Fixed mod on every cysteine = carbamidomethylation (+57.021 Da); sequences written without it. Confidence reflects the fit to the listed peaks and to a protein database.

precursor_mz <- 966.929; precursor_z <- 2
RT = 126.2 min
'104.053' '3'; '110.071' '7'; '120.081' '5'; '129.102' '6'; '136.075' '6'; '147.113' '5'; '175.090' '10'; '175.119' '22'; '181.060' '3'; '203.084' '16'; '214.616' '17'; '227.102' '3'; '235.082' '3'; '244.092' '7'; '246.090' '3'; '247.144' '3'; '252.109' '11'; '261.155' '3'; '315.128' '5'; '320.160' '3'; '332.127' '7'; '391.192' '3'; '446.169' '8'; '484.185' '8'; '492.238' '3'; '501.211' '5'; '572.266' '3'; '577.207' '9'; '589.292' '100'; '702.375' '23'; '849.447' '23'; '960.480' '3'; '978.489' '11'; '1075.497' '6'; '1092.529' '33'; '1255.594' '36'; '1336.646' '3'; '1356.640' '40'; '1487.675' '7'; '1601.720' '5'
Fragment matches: 175.12 is y_1 +R; 391.19 is y_3 +TD; 492.24 is y_4 +T; 589.29 is y_5 +P; 702.38 is y_6 +L; 849.45 is y_7 +F; 978.49 is y_8 +E; 1092.53 is y_9 +N; 1255.59 is y_10 +Y; 1356.64 is y_11 +T; 1487.68 is y_12 +M; 1601.72 is y_13 +N; 203.08 is b_2 +MA; 332.13 is b_3 +E; 446.17 is b_4 +N; 577.21 is b_5 +M; 572.27 is y_5-NH3; 960.48 is y_8-H2O; 1075.50 is y_9-NH3; 175.09 is a_2; 244.09 is int(EN); 246.09 is int(NM); 315.13 is int(AEN); 104.05 is M immonium; 120.08 is F immonium; 136.08 is Y immonium
Proposed sequence: MAENMTYNEFLPTTDR [0.99]
Chemical formula: C82H125N21O29S2 | Theoretical neutral mass: 1931.8393 Da | Share of listed intensity explained: 83% | Bonds covered: 13 of 15 | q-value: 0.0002

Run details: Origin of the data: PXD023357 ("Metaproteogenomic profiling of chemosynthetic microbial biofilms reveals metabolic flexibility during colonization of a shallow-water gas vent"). The sample: organism: microbial mat metagenome (Epsilon- and Gammaproteobacteria); material: filamentous microbial biofilm; setting: shallow-water marine gas vent, about 3 m depth; extract: total protein, Laemmli buffer and urea, in-gel trypsin digest; method: label-free nanoLC-MS/MS, C18, Q Exactive HF, data-dependent acquisition. Digestion protease: trypsin.